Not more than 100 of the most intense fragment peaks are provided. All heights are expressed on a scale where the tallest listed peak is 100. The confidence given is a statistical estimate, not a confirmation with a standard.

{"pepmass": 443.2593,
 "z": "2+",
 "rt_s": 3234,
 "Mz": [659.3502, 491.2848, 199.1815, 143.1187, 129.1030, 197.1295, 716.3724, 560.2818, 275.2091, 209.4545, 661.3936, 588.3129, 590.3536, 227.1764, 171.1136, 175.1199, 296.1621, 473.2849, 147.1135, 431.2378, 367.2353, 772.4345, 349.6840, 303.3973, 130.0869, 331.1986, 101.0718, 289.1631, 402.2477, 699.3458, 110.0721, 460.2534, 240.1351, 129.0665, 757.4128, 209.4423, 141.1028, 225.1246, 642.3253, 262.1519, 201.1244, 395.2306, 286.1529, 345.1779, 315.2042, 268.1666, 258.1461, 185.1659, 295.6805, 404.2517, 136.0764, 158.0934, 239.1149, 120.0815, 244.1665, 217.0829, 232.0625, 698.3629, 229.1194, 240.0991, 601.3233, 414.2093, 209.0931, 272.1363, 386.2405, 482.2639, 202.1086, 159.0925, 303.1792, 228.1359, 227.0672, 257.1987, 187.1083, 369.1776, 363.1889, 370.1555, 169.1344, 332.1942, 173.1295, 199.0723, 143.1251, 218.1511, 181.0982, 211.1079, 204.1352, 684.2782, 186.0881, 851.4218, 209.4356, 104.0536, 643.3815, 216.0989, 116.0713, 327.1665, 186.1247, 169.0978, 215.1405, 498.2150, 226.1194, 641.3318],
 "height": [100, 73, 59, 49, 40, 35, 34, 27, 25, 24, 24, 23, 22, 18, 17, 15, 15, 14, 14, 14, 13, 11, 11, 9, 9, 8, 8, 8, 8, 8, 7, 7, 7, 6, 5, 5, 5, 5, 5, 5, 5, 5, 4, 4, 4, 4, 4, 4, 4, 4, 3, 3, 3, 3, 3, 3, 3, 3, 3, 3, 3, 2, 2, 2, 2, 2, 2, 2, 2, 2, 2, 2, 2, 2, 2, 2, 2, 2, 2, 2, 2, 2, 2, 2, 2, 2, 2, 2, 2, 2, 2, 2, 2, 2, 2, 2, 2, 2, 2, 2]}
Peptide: [Gln->pyro-Glu]-QIAVSEKK, probability 99%
Mods: cyclisation to pyroglutamate on the N-terminus
Elemental formula: C39H68N10O13
Intensity explained: 35%
Labelled peaks: 147.1135 -> y1; 275.2091 -> y2; 404.2517 -> y3; 491.2848 -> y4; 590.3536 -> y5; 295.6805 -> y5++; 661.3936 -> y6; 331.1986 -> y6++; 225.1246 -> b2; 296.1621 -> b3; 395.2306 -> b4; 482.2639 -> b5; 129.1030 -> y1-H2O; 130.0869 -> y1-NH3; 257.1987 -> y2-H2O; 386.2405 -> y3-H2O; 643.3815 -> y6-H2O; 197.1295 -> a2; 268.1666 -> a3; 367.2353 -> a4; 240.1351 -> int(AVS-H2O); 258.1461 -> int(AVS); 327.1665 -> int(SEK-H2O); 345.1779 -> int(SEK); 101.0718 -> immonium Q

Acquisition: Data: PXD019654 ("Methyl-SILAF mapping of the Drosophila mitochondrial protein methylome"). The sample comes from Drosophila melanogaster. Digestion: trypsin. Fragmentation = HCD.